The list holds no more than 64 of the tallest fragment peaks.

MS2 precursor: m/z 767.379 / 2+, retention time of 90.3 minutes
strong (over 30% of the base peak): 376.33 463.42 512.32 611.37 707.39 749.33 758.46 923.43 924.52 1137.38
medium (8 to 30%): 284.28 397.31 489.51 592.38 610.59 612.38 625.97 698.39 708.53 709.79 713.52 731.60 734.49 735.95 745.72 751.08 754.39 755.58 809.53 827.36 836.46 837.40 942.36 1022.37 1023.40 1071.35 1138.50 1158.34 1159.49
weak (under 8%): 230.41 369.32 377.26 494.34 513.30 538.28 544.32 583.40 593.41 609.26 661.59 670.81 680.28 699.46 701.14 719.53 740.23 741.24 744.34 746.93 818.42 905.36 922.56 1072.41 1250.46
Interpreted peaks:
376.33: y1 +K(tmt)
463.42: y2 +S
592.38: y3 +E
707.39: y4 +D
836.46: y5 +E
923.43: y6 +S
1022.37: y7 +V
1137.38: y8 +D
625.97: y9^2 +L
661.59: y10^2 +A
709.79: y11^2 +P
284.28: b3 +DPA
397.31: b4 +L
512.32: b5 +D
611.37: b6 +V
698.39: b7 +S
827.36: b8 +E
942.36: b9 +D
1071.35: b10 +E
1158.34: b11 +S
818.42: y5-18
905.36: y6-18
494.34: b5-18
680.28: b7-18
809.53: b8-18
369.32: a4
583.40: a6
758.46: parent-18^2
377.26: y1 13C
513.30: b5 13C
612.38: b6 13C
699.46: b7 13C
708.53: y4 13C
837.40: y5 13C
924.52: y6 13C
1023.40: y7 13C
1072.41: b10 13C
1138.50: y8 13C
1159.49: b11 13C
Ranked matches: {"DPALDVSEDESK(tmt)": "almost certain"}
Mods: a TMT 6/10/11-plex tag on K12
Molecular formula: C61[13C]4H105N14[15N]O27
Intensity explained: 74%
Bond coverage: 11 of 11
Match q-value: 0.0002
Source protein: Versican core protein (Vcan, Q62059)
Neutral mass: 1532.743 Da

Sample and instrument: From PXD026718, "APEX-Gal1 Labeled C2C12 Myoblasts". Origin (species): Mus musculus. Lysate methanol-precipitated, dissolved in urea, reduced with TCEP, alkylated with iodoacetamide, biotinylated proteins enriched on streptavidin beads, trypsin digested, TMT labeled and pooled; EASY PepMap RSLC C18 nanoLC on Orbitrap Fusion Tribrid. Experimental condition: strain: C2C12; material: myoblast cells; treatment: APEX-galectin-1 proximity labeling; extract: streptavidin enrichment of biotinylated proteins. Enzyme used for proteolysis: trypsin. Setup: Orbitrap Fusion, CID. Expect fragment mass errors of up to 0.5 m/z.